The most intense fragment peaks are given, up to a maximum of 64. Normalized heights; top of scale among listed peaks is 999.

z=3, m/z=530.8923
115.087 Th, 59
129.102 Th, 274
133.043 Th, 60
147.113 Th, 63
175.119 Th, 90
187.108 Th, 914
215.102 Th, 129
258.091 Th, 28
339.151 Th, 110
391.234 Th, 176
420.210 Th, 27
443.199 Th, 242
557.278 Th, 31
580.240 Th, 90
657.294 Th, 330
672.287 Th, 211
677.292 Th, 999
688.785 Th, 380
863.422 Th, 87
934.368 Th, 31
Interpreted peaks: y1 = 147.113, y4 = 420.210, y5 = 580.240, y6 = 677.292, y6++ = 339.151, y8 = 934.368, y12++ = 688.785, b2 = 215.102, b6 = 657.294, y1-H2O = 129.102, a2 = 187.108, internal PC(cam) = 258.091, internal GRND = 443.199, C(cam) immonium = 133.043
Putative peptide: DVGRNDPC(cam)PC(cam)GSEK (90%)
Mods: carbamidomethylation on C8 and carbamidomethylation on C10; Mass error: -0.7 ppm; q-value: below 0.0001; Protein: SEC-C domain protein (PP_1114, Q88NU0); Protein's organism: Pseudomonas putida; Precursor neutral mass: 1589.655 Da; Order not fixed by the main ion series: D1-V2, G3-D6, P7-C8, G11-E13

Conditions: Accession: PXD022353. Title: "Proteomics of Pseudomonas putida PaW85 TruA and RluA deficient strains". Sample from Pseudomonas putida KT2440. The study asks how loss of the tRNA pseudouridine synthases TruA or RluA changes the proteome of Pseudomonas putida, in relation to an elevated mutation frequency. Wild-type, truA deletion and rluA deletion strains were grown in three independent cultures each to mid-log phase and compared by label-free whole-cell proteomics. Recorded for this sample: strain: PaW85 (KT2440 isogenic); material: whole cells; genotype: rluA deletion; medium: M9 glucose + casamino acids; time: mid-log phase. Enzyme: trypsin. Instrument = LTQ Orbitrap XL.